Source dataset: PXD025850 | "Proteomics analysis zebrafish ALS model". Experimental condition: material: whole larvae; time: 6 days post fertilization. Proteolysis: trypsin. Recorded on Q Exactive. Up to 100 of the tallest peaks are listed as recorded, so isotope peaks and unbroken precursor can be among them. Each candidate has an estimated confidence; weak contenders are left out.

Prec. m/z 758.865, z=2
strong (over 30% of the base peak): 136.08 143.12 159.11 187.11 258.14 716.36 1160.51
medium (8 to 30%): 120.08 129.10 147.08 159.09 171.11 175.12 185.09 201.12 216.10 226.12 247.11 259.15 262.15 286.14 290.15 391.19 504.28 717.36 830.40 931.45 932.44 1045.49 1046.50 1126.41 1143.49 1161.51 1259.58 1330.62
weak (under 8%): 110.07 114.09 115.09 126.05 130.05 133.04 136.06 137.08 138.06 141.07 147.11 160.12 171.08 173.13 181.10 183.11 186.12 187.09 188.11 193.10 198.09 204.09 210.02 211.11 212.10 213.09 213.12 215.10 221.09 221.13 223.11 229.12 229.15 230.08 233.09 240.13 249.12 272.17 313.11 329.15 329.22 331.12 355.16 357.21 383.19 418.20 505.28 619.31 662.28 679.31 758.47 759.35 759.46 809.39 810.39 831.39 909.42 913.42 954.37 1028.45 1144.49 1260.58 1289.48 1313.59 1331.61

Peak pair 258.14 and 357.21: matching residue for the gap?
The gap amounts to 99.07; the matching residue is valine (V) at residue mass 99.07.

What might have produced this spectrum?
SVAVDNTNPDLESR (0.99)

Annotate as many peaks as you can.
258.14  b3
187.11  b2
159.11  a2
716.36  y6
1160.51  y10
143.12  internal VA-CO
504.28  y4
175.12  y1
1161.51  y10 13C
262.15  y2
1045.49  y9
830.40  y7
931.45  y8
201.12  internal DL-CO
171.11  internal VA
717.36  y6 13C
1259.58  y11
1330.62  y12
286.14  internal AVD
391.19  y3
216.10  internal NT
185.09  internal PD-CO
1143.49  y10-NH3
259.15  b3 13C
198.09  internal NT-H2O
1260.58  y11 13C
329.22  a4
229.12  internal DL
331.12  internal DNT
357.21  b4
212.10  internal NP
188.11  b2 13C
240.13  b3-H2O
1313.59  y12-NH3
230.08  internal DN
505.28  y4 13C
213.09  internal PD
313.11  internal DNT-H2O
1144.49  y10-NH3 13C
329.15  internal VDN
215.10  internal VD
160.12  a2 13C

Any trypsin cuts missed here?
It has none.

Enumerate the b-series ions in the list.
b2, b3 and b4.

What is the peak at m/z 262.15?
The ion y2 gives the peak at m/z 262.15; it corresponds to the last 2 residues (SR), charge 1+.

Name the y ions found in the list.
y1, y2, y3, y4, y6, y7, y8, y9, y10, y11 and y12.